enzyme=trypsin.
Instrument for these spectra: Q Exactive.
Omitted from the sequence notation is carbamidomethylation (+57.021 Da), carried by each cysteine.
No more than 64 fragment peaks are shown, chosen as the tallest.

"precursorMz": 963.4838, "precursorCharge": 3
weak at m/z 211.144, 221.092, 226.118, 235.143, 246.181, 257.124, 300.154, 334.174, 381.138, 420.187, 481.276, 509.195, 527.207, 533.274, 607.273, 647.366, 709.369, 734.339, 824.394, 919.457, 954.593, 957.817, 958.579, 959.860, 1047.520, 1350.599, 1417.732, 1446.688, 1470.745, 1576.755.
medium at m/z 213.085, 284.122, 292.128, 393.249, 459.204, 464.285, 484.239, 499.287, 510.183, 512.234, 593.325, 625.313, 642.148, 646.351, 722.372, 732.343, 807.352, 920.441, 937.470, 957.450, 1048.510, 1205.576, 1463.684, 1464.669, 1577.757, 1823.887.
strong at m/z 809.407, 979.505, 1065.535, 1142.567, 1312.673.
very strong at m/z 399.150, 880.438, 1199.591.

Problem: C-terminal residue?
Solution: K = lysine.

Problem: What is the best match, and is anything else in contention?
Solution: IADKAFYQQPDADIIGYVASEEAFVK (99%)

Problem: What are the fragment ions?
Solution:
m/z 1199.591: y11
m/z 399.150: internal PDAD
m/z 880.438: y8
m/z 1065.535: b9
m/z 809.407: b7
m/z 979.505: y9
m/z 1312.673: y12
m/z 1142.567: y10
m/z 1463.684: b13
m/z 937.470: b8
m/z 646.351: b6
m/z 464.285: y4
m/z 284.122: internal PDA
m/z 722.372: y6
m/z 393.249: y3
m/z 512.234: internal PDADI
m/z 625.313: internal PDADII
m/z 593.325: y5
m/z 499.287: b5
m/z 213.085: internal PD
m/z 1048.510: b9-NH3
m/z 732.343: b13²⁺
m/z 1823.887: y17
m/z 292.128: internal YQ
m/z 920.441: b8-NH3
m/z 1577.757: b14+i
m/z 221.092: internal GY
m/z 1576.755: b14
m/z 334.174: internal IGY
m/z 226.118: internal QP
m/z 257.124: internal QQ
m/z 246.181: y2
m/z 420.187: internal YQQ
m/z 481.276: b5-H2O
m/z 957.817: precursor-NH3³⁺
m/z 533.274: b9²⁺
m/z 300.154: b3
m/z 1047.520: b9-H2O
m/z 919.457: b8-H2O

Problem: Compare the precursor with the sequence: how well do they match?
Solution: Calculated m/z: 963.4833; error: +0.5 ppm.

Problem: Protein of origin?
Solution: Clathrin light chain (CLTB, H9FPR6, Macaca mulatta), residues 156 to 181 (shared; other genes: 1).